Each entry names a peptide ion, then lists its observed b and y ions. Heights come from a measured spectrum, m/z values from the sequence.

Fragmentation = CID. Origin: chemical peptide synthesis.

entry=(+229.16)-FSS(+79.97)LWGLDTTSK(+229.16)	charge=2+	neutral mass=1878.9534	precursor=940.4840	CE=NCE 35
m/z,相対強度,帰属
376.28,14,y1
377.24,14,b1
463.31,13,y2
464.27,16,b2
564.36,8,y3
568.81,1,y8^2
631.27,1,b3
665.40,100,y4
744.35,3,b4
752.37,10,y11^2
780.43,34,y5
893.51,48,y6
930.43,9,b5
950.54,53,y7
987.45,6,b6
1100.54,21,b7
1136.61,49,y8
1215.56,39,b8
1249.70,45,y9
1416.70,3,y10
1503.73,3,y11
1504.69,3,b11

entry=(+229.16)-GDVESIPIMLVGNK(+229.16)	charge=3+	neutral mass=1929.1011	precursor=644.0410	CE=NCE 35
m/z,相対強度,帰属
323.71,1,y4^2
376.28,11,y1
380.25,1,y5^2
445.77,2,y6^2
490.32,37,y2
501.29,1,b3
547.34,100,y3
550.84,17,y8^2
630.33,5,b4
717.36,2,b5
759.49,5,y5
830.45,60,b6
890.53,2,y6
1040.58,11,b8
1100.67,1,y8
1171.62,7,b9
1284.71,1,b10

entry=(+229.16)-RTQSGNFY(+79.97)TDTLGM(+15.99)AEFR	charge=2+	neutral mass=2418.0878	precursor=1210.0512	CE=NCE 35
m/z,相対強度,帰属
386.27,3,b1
451.23,1,y3
487.32,2,b2
522.27,3,y4
615.38,5,b3
669.30,2,y5
700.28,1,y11^2
702.41,3,b4
726.32,5,y6
740.33,2,b10^2
759.43,5,b5
773.82,2,y12^2
790.85,2,b11^2
830.84,3,y13^2
839.41,4,y7
847.39,4,b12^2
859.35,6,y14^2
873.47,8,b6
875.90,1,b13^2
902.87,2,y15^2
940.46,52,y8
949.42,2,b14^2
966.90,2,y16^2
1017.42,1,y17^2
1020.54,8,b7
1049.46,5,b16^2
1055.48,14,y9
1123.00,8,b17^2
1156.53,100,y10
1263.57,4,b8
1364.62,4,b9
1399.56,21,y11
1479.65,57,b10
1546.63,3,y12
1580.69,3,b11
1660.67,2,y13
1693.78,6,b12
1717.69,3,y14
1750.80,2,b13
1804.72,2,y15
1897.84,2,b14

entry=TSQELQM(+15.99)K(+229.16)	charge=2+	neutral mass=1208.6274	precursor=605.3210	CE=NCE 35
m/z,相対強度,帰属
317.15,6,b3
376.28,56,y1
382.73,3,y4^2
446.19,30,b4
447.25,5,y5^2
511.28,70,y6^2
523.31,84,y2
554.80,13,y7^2
559.27,42,b5
651.37,100,y3
687.33,23,b6
764.45,43,y4
834.37,19,b7
893.50,30,y5
1021.55,1,y6

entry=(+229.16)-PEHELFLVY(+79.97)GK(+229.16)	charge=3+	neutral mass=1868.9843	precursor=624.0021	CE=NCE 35
m/z,相対強度,帰属
297.17,1,b3^2
361.69,10,b4^2
376.28,12,y1
388.20,35,y4^2
418.23,28,b5^2
433.30,32,y2
444.74,30,y5^2
456.27,4,b2
491.76,100,b6^2
518.28,7,y6^2
548.31,53,b7^2
574.82,3,y7^2
593.32,7,b3
597.84,23,b8^2
676.33,71,y3
707.87,1,y9^2
719.35,38,b9^2
722.37,5,b4
747.87,5,b10^2
775.40,35,y4
835.45,12,b5
888.48,12,y5
982.52,22,b6
1035.55,3,y6
1095.60,11,b7

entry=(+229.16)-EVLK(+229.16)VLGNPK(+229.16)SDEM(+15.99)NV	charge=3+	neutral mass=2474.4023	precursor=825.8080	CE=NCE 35
m/z,相対強度,帰属
359.21,3,b1
458.28,2,b2
464.82,7,b4^2
514.35,14,b5^2
571.37,21,b3
582.79,3,y8^2
599.40,6,b7^2
656.42,100,b8^2
668.32,1,y10^2
704.95,2,b9^2
710.27,2,y6
724.87,1,y11^2
774.40,3,y12^2
883.58,4,b10^2
927.10,2,b11^2
928.62,1,b4
953.03,5,y13^2
984.61,15,b12^2
1009.57,4,y14^2
1027.69,6,b5
1049.13,5,b13^2
1059.11,3,y15^2
1122.65,3,b14^2
1140.78,1,b6
1164.58,6,y8
1278.62,2,y9
1311.84,2,b8
1335.64,5,y10
1448.73,1,y11

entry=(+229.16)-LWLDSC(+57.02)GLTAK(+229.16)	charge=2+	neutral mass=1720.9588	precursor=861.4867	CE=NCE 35
m/z,相対強度,帰属
343.25,18,b1
376.28,13,y1
447.31,10,y2
529.33,26,b2
548.36,15,y3
642.42,18,b3
661.44,4,y4
718.47,16,y5
757.44,100,b4
844.48,10,b5
878.50,9,y6
965.53,97,y7
1004.51,6,b6
1061.53,8,b7
1080.56,35,y8
1174.61,17,b8
1193.64,24,y9
1275.66,7,b9
1346.70,7,b10
1379.72,36,y10

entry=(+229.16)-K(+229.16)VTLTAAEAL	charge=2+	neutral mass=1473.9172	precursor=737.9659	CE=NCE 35
m/z,相対強度,帰属
501.34,9,b5^2
536.86,20,b6^2
572.38,30,b7^2
587.43,2,b1
636.90,100,b8^2
672.42,88,b9^2
686.50,1,b2
787.54,1,b3
900.63,3,b4
1001.68,2,b5
1072.71,2,b6
1143.75,3,b7
1272.79,1,b8

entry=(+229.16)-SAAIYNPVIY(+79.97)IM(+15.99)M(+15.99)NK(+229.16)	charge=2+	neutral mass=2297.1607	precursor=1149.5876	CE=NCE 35
m/z,相対強度,帰属
376.28,10,y1
388.24,11,b2
459.28,29,b3
490.32,5,y2
572.36,44,b4
627.30,1,y7^2
637.35,4,y3
725.36,2,y9^2
735.42,44,b5
782.38,2,y10^2
784.39,8,y4
849.47,100,b6
897.47,9,y5
920.45,4,y12^2
946.52,7,b7
991.49,2,y14^2
1045.59,43,b8
1140.50,7,y6
1158.67,18,b9
1253.59,13,y7
1352.66,6,y8
1401.70,13,b10
1449.71,52,y9
1514.79,11,b11
1563.75,20,y10
1661.82,4,b12
1726.81,15,y11
1808.86,1,b13
1839.90,6,y12
1910.94,3,y13
1922.90,5,b14
1981.97,2,y14